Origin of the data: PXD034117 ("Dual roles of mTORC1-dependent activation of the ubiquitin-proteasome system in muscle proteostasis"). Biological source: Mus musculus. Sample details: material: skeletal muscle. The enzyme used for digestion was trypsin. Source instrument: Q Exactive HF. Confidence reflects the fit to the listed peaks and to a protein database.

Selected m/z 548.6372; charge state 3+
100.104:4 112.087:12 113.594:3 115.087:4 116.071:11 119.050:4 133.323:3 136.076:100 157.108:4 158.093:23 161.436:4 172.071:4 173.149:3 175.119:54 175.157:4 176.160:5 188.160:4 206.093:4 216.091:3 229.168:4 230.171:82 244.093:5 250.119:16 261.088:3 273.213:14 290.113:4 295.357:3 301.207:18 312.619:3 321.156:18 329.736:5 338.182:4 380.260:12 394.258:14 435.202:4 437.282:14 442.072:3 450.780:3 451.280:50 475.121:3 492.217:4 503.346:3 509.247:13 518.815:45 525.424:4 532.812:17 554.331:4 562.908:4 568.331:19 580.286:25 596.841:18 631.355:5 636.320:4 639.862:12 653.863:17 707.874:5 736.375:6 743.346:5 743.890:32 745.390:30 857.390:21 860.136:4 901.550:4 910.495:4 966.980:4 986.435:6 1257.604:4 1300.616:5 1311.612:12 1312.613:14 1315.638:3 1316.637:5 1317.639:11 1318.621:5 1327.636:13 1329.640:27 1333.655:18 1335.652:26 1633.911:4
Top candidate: [+229.1629]-AK[+229.1629]ENYAGNYR
Confidence in the match: 0.99
Explained intensity: 56% | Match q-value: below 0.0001 | Source protein: Myosin-binding protein C, slow-type (Mybpc1, A0A571BEN1) | Position in protein: 119-128 | Species: Mus musculus | Order taken from the database: none
Matched peaks: [(136.076, "immonium Y"), (230.171, "tag ion"), (175.119, "y1"), (451.280, "b4²⁺"), (580.286, "y5"), (158.093, "y1-NH3"), (857.390, "y7"), (568.331, "b6²⁺"), (596.841, "b7²⁺"), (321.156, "y2-NH3"), (301.207, "b1"), (532.812, "b5²⁺"), (653.863, "b8²⁺"), (394.258, "b3²⁺"), (273.213, "a1"), (509.247, "y4"), (112.087, "immonium R-NH3"), (986.435, "y8"), (743.346, "y6"), (329.736, "b2²⁺"), (244.093, "int EN"), (338.182, "y2"), (172.071, "int GN"), (157.108, "y1-H2O"), (901.550, "b4"), (492.217, "y4-NH3"), (435.202, "y3-NH3")]